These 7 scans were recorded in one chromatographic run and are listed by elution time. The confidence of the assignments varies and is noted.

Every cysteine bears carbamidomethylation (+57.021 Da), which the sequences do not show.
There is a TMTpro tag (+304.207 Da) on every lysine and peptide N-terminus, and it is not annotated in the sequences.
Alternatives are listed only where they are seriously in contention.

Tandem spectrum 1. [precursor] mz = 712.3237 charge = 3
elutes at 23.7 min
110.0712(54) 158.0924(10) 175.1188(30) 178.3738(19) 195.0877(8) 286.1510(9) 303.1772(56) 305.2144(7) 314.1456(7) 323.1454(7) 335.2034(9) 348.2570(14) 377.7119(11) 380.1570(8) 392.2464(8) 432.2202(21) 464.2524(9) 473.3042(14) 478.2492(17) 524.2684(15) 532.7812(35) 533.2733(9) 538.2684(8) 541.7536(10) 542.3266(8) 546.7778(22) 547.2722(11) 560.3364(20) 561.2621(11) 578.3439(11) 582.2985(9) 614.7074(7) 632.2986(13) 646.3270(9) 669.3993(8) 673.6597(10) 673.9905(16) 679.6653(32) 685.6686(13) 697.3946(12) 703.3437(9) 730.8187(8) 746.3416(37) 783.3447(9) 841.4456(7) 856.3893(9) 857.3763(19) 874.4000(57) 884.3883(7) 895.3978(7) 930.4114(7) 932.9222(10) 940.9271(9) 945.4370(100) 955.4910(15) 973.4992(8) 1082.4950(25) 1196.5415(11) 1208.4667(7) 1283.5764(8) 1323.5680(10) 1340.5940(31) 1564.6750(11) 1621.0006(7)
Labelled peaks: 110.0712 -> immonium H, 158.0924 -> y1-17, 175.1188 -> y1, 195.0877 -> internal HG, 286.1510 -> y2-17, 303.1772 -> y2, 305.2144 -> intact tag, 314.1456 -> internal AQN, 323.1454 -> internal NHA, 377.7119 -> b5-98^2+, 392.2464 -> b1, 432.2202 -> y3, 473.3042 -> b2-18, 478.2492 -> b7-98^2+, 541.7536 -> y9^2+, 546.7778 -> b8-98^2+, 560.3364 -> b3-98, 561.2621 -> y4, 582.2985 -> b9-98^2+, 632.2986 -> y5, 646.3270 -> b10-98^2+, 679.6653 -> p-98^3+, 697.3946 -> b4-98, 703.3437 -> b11-98^2+, 730.8187 -> y13-17^2+, 746.3416 -> y6, 841.4456 -> b6-98, 856.3893 -> y7-18, 857.3763 -> y7-17, 874.4000 -> y7, 945.4370 -> y8, 955.4910 -> b7-98, 1082.4950 -> y9, 1196.5415 -> y10, 1283.5764 -> y11, 1323.5680 -> y12-17, 1340.5940 -> y12
Hits:
  SVS[Phospho]HGSNHAQNAEEQR	0.65
  S[Phospho]VSHGSNHAQNAEEQR	0.30
The fragments leave the site open.
Observed mass: 2133.949 Da

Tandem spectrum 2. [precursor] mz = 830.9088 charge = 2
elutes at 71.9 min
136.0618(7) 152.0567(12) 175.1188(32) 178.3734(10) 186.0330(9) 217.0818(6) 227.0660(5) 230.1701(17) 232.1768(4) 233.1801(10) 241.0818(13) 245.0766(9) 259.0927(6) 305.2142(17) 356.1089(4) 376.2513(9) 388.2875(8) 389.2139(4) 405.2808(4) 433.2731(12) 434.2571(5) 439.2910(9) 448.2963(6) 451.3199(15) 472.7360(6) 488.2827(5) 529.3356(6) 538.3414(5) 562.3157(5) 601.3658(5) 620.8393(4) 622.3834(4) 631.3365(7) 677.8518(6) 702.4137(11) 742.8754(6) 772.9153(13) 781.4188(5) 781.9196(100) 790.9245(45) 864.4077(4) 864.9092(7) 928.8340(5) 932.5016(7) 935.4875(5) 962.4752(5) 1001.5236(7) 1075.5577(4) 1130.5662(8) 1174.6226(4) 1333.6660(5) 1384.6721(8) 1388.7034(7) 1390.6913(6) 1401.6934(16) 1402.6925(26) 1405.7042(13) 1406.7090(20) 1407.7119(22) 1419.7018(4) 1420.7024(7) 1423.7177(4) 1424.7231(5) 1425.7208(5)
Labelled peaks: 175.1188 -> y1, 305.2142 -> intact tag, 389.2139 -> y3, 405.2808 -> a1, 433.2731 -> b1, 488.2827 -> y4, 562.3157 -> b2, 601.3658 -> y5, 631.3365 -> b3-98, 702.4137 -> y6, 781.9196 -> p-98^2+, 932.5016 -> y8, 962.4752 -> b6-98, 1001.5236 -> y9-98, 1075.5577 -> b7-98, 1130.5662 -> y10-98, 1174.6226 -> b8-98
Hits:
  QES[Phospho]TETLVVDR	0.98
Intensity explained: 35%
Cleavages seen: 8 of 10
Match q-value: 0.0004
Observed mass: 1659.803 Da

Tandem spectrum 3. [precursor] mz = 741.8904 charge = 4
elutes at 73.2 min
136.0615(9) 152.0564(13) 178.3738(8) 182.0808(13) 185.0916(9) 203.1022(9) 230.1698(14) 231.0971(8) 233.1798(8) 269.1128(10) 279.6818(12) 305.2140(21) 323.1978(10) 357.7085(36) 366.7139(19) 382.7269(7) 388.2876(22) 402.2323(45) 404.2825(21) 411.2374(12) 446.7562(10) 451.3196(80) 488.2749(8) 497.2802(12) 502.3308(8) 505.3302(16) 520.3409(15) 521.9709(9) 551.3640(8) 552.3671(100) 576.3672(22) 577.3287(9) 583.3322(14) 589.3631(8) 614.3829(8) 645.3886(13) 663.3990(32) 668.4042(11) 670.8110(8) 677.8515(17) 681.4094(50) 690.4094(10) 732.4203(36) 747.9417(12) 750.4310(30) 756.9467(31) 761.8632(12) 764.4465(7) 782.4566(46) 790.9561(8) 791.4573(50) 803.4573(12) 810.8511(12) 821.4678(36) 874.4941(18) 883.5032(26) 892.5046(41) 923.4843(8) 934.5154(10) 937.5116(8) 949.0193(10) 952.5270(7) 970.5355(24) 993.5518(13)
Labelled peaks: 185.0916 -> internal PS, 203.1022 -> internal TT, 231.0971 -> internal TE, 305.2140 -> intact tag, 382.7269 -> y4-18^2+, 404.2825 -> b1, 451.3196 -> y1, 502.3308 -> internal SK-18, 505.3302 -> b2, 520.3409 -> internal SK, 552.3671 -> y2, 576.3672 -> b3, 645.3886 -> b4-18, 663.3990 -> b4, 677.8515 -> y10-98^2+, 681.4094 -> y3, 732.4203 -> b5-18, 747.9417 -> b10-18^2+, 750.4310 -> b5, 756.9467 -> b10^2+, 764.4465 -> y4-18, 782.4566 -> y4, 791.4573 -> b11-98^2+, 803.4573 -> b6-18, 821.4678 -> b6, 874.4941 -> b7-18, 883.5032 -> y5, 892.5046 -> b7, 923.4843 -> b13-18^2+, 937.5116 -> y12-98^2+, 949.0193 -> b14-98^2+, 952.5270 -> y6-18, 970.5355 -> y6, 993.5518 -> b8
Hits:
  VTASSAATSKS[Phospho]PSMSTTETK	0.90
  VTASSAATS[Phospho]KSPSMSTTETK	0.05
The fragments leave the site open.
Intensity explained: 69%
Cleavages seen: 15 of 19
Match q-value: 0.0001
Observed mass: 2963.532 Da

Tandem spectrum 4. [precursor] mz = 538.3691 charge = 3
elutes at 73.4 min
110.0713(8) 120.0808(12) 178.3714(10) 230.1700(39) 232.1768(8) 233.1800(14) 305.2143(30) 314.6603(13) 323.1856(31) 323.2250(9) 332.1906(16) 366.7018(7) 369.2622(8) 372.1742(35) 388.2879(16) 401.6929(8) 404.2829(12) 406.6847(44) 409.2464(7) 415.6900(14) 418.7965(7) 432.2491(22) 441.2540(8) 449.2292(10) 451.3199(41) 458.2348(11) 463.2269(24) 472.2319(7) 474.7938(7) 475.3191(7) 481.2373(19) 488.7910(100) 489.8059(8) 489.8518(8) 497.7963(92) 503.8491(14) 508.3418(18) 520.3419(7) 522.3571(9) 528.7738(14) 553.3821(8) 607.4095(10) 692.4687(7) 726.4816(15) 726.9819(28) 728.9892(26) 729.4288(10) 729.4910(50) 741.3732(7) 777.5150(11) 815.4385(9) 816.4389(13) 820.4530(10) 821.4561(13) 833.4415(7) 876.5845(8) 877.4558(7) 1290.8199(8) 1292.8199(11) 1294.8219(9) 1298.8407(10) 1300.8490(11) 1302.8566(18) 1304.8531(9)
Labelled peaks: 305.2143 -> intact tag, 369.2622 -> b1^2+, 418.7965 -> b2^2+, 451.3199 -> y1, 503.8491 -> b4^2+, 508.3418 -> y2, 553.3821 -> b5^2+, 607.4095 -> y3, 777.5150 -> y5, 876.5845 -> y6
Hits:
  KVGIVGK	0.90
Intensity explained: 14%
Cleavages seen: 5 of 6
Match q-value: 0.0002
Observed mass: 1612.085 Da

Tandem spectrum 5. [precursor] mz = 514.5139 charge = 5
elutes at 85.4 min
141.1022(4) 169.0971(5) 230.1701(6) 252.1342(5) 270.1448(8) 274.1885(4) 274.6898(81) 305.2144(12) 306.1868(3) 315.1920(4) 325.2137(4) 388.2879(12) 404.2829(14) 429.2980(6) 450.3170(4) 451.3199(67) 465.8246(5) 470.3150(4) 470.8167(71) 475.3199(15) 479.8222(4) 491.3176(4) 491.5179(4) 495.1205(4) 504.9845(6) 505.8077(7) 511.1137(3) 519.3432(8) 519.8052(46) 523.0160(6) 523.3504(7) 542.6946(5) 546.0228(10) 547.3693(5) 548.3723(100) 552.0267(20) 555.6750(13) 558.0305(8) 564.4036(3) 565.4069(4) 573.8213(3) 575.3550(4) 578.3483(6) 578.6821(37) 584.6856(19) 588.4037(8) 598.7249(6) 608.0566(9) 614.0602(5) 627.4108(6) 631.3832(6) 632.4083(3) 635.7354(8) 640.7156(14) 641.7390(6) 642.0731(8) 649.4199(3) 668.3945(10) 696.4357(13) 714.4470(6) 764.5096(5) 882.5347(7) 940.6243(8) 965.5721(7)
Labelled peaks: 141.1022 -> internal PA-28, 169.0971 -> internal PA, 252.1342 -> internal PAT-18, 270.1448 -> internal PAT, 274.6898 -> y2^2+, 305.2144 -> intact tag, 325.2137 -> y3^2+, 404.2829 -> b1, 429.2980 -> b5^2+, 451.3199 -> y1, 470.8167 -> b6-98^2+, 475.3199 -> b2, 511.1137 -> p-17^5+, 519.3432 -> b7-98^2+, 519.8052 -> b6^2+, 548.3723 -> y2, 555.6750 -> b9^3+, 584.6856 -> b10^3+, 588.4037 -> b3, 627.4108 -> internal PPK, 640.7156 -> b12^3+, 649.4199 -> y3, 714.4470 -> internal PPKS, 882.5347 -> internal PPKSPA, 940.6243 -> b6-98
Hits:
  VAIIRT[Phospho]PPKSPATPK	0.98
Intensity explained: 66%
Cleavages seen: 10 of 14
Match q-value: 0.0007
Observed mass: 2567.533 Da

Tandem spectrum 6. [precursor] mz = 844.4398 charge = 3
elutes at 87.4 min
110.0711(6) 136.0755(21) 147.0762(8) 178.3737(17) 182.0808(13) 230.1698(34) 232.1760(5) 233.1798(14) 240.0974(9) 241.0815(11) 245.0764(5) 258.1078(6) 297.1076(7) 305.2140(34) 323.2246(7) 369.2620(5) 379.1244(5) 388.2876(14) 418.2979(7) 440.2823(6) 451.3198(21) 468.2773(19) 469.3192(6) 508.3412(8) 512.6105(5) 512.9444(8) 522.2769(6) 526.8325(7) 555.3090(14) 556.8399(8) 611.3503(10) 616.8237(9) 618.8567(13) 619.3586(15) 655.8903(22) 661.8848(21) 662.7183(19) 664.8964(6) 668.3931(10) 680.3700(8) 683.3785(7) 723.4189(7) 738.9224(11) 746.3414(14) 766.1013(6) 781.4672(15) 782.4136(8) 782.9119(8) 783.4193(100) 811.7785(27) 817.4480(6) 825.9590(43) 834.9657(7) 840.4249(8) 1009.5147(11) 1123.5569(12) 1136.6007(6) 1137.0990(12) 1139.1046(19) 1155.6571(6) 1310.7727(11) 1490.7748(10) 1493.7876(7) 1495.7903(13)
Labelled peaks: 136.0755 -> immonium Y, 305.2140 -> intact tag, 440.2823 -> a1, 451.3198 -> y1, 468.2773 -> b1, 555.3090 -> b2, 556.8399 -> y4-98^2+, 611.3503 -> y2, 655.8903 -> y6-98^2+, 668.3931 -> b3, 680.3700 -> y3-98, 783.4193 -> b4, 811.7785 -> p-98^3+, 825.9590 -> y9-98^2+, 1009.5147 -> b6, 1123.5569 -> b7, 1310.7727 -> y6-98
Hits:
  YSLDPENPTKS[Phospho]CK	0.98
Intensity explained: 45%
Cleavages seen: 8 of 12
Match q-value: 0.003
Observed mass: 2530.298 Da

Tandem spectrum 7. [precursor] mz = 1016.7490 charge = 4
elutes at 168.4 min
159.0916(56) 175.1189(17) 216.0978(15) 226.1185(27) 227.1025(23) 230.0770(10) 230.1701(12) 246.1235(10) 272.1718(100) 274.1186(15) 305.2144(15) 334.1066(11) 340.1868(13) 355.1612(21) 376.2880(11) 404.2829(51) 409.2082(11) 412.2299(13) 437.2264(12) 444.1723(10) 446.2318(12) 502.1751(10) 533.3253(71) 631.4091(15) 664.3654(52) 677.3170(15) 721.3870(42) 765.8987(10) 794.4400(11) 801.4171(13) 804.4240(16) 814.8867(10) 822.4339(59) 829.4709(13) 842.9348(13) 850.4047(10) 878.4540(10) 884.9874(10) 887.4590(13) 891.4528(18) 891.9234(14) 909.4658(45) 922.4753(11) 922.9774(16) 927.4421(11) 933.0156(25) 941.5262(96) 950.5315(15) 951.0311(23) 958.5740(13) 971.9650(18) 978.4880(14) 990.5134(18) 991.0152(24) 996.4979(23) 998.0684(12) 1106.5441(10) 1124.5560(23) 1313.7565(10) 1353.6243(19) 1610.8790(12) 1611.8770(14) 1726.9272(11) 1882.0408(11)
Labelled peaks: 159.0916 -> immonium W, 175.1189 -> y1, 216.0978 -> internal SQ, 226.1185 -> internal PQ, 230.0770 -> internal ND, 246.1235 -> internal SW-28, 272.1718 -> y2, 274.1186 -> internal SW, 305.2144 -> intact tag, 334.1066 -> internal DMS, 355.1612 -> internal PQE, 376.2880 -> a1, 404.2829 -> b1, 412.2299 -> y4-98, 444.1723 -> internal NDVD, 533.3253 -> b2, 664.3654 -> b3, 721.3870 -> b4, 794.4400 -> a5, 804.4240 -> b5-18, 822.4339 -> b5, 891.4528 -> b6-18, 909.4658 -> b6, 941.5262 -> y14-98^2+, 958.5740 -> y6-98, 978.4880 -> b7-18, 990.5134 -> y14^2+, 991.0152 -> y14^2+ isotope, 996.4979 -> b7, 998.0684 -> y15-98^2+, 1106.5441 -> b8-18, 1124.5560 -> b8, 1313.7565 -> y9-98, 1353.6243 -> b10, 1882.0408 -> y14-98
Hits:
  VEMGTSSQNDVDMSWIPQETLNQINKAS[Phospho]PR	0.99
Intensity explained: 71%
Cleavages seen: 12 of 29
Observed mass: 4062.967 Da

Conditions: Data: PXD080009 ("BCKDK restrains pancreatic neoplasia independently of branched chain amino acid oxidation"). Source organism: Mus musculus. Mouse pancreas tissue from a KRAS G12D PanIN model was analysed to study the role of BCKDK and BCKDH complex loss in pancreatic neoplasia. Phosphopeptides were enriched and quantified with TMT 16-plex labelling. Recorded for this sample: material: pancreas tissue; extract: phosphopeptide enrichment (Fe-NTA). Digested with trypsin. Run on Orbitrap Fusion Lumos, fragmented with HCD.